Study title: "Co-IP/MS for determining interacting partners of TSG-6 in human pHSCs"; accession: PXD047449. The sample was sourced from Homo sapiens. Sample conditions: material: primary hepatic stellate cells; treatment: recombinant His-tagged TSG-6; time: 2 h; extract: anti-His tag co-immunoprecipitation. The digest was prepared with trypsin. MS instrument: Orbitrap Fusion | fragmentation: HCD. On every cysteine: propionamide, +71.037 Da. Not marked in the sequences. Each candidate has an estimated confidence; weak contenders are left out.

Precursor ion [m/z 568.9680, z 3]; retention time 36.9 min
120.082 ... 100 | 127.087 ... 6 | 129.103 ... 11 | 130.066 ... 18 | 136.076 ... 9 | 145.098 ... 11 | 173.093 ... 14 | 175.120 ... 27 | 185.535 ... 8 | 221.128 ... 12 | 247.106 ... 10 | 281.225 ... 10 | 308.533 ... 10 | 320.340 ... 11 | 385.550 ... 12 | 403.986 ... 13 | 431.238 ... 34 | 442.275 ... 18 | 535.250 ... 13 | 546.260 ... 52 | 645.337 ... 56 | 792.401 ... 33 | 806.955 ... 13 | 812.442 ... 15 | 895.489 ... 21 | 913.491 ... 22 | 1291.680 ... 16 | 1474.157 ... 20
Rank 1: ATIRPWSTFVDQQR (0.99)
Modifications: none | Formula: C76H117N23O22 | Calculated monoisotopic mass: 1703.8744 Da | Bonds covered: 8 of 13 | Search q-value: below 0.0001 | Protein's organism: Homo sapiens | Precursor neutral mass: 1703.882 Da | Residues the ladder does not order: A1-T2, I3-R4, P5-S7
Interpreted peaks:
m/z 120.082: Imm-F
m/z 145.098: a2
m/z 173.093: b2
m/z 175.120: y1
m/z 431.238: y3
m/z 442.275: b4
m/z 546.260: y4
m/z 645.337: y5
m/z 792.401: y6
m/z 812.442: b7
m/z 895.489: b8-18
m/z 913.491: b8